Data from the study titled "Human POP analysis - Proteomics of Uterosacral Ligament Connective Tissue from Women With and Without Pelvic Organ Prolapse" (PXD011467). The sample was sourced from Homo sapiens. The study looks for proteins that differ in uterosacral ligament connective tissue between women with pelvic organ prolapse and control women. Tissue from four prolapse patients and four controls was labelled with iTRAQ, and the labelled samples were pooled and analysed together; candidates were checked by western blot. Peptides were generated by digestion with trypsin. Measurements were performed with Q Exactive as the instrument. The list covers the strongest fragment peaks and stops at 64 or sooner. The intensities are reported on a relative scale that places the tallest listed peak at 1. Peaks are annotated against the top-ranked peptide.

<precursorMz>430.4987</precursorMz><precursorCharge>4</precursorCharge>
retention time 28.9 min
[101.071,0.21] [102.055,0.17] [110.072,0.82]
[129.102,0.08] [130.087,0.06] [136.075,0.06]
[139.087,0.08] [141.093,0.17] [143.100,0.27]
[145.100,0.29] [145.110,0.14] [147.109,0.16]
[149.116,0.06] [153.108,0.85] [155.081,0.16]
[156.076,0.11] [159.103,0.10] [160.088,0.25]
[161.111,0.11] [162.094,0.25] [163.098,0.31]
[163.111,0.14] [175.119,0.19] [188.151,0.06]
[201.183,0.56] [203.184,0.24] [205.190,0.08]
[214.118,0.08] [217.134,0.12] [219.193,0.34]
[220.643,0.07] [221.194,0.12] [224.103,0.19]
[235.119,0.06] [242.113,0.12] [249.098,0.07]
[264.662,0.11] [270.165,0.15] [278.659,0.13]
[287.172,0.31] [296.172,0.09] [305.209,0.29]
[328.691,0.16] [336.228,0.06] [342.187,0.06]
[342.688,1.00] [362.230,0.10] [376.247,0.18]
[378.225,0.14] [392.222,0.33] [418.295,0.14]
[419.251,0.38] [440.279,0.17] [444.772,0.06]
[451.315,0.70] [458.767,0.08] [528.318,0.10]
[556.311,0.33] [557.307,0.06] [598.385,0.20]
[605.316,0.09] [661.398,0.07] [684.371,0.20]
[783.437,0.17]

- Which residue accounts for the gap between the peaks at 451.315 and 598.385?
  The gap equals 147.070 and corresponds to phenylalanine (F), which has a residue mass of 147.068.

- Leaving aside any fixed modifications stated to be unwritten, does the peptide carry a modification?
  Yes, list an iTRAQ 8-plex tag on the N-terminus and an iTRAQ 8-plex tag on K11.

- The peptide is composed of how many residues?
  It has 11 residues.

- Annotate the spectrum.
  101.071 imm. Q; 110.072 imm. H; 224.103 int(PGS-H2O); 242.113 int(PGS); 278.659 b3²⁺; 305.209 cleaved tag; 342.688 b4²⁺; 362.230 b1; 392.222 b5²⁺; 419.251 b2; 451.315 y1; 528.318 a3; 556.311 b3; 598.385 y2; 684.371 b4; 783.437 b5

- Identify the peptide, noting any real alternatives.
  (+304.21)-GGHQVPGSPFK(+304.21) - 99%

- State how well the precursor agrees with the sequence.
  The deviation from the calculated m/z of 430.5004 is -4.0 ppm.